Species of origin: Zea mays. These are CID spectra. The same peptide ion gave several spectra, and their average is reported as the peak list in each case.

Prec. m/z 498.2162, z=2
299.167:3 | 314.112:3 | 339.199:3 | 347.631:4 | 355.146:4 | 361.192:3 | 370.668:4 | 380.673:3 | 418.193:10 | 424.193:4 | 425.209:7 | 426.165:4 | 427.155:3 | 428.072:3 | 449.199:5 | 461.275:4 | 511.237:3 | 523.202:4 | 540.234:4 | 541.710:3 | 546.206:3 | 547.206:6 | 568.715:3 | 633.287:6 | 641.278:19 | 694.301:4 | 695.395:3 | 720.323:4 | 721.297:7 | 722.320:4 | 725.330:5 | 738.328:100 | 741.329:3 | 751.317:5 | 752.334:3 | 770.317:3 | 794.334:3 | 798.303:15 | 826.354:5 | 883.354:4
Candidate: C(cam)PPTDYSR
Estimated confidence: 0.99
PTMs: carbamidomethylation on C1
Formula: C41H62N12O15S
Identified fragments: y6 at 738.328 | y5 at 641.278 | y7²⁺ at 418.193 | y3 at 425.209 | y6-NH3 at 721.297 | y4 at 540.234 | y4-NH3 at 523.202 | b3 at 355.146 | y6-H2O at 720.323